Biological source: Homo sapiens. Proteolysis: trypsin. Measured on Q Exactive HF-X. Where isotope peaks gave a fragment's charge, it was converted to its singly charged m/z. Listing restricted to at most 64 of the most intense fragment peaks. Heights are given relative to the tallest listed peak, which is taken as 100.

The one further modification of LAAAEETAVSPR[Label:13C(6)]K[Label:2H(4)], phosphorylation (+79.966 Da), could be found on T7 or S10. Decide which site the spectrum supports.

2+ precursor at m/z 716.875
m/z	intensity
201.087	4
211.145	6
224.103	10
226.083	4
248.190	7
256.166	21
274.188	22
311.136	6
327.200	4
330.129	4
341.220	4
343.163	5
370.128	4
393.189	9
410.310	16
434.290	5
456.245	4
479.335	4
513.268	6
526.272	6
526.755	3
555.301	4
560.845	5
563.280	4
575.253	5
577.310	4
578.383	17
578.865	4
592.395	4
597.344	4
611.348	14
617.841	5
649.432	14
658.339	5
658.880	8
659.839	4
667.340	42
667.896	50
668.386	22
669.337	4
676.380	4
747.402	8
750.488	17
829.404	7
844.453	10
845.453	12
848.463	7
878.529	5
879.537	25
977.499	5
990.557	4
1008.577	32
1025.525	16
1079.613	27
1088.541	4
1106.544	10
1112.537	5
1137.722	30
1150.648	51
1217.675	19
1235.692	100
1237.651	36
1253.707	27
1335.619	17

A fit to y(4) at 577.310, y(5) at 676.380 and y(6) at 747.402 is obtained with S10 and not with T7. The modified site is S10, giving LAAAEETAVS[Phospho]PR[Label:13C(6)]K[Label:2H(4)].

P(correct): 99%
Peak labels: 201.09 = int(AE), 256.17 = b(3), 327.20 = b(4), 330.13 = int(AEE), 343.16 = int(AAAE), 410.31 = y(3), 456.25 = b(5), 479.34 = y(4)-H3PO4, 577.31 = y(4), 611.35 = y(12)-H3PO4^2, 649.43 = y(6)-H3PO4, 667.90 = prec-H3PO4^2, 668.39 = prec-H3PO4^2 iso1, 676.38 = y(5), 747.40 = y(6), 750.49 = y(7)-H3PO4, 848.46 = y(7), 879.54 = y(8)-H3PO4, 977.50 = y(8), 1008.58 = y(9)-H3PO4, 1079.61 = y(10)-H3PO4, 1088.54 = y(9)-H2O, 1106.54 = y(9), 1150.65 = y(11)-H3PO4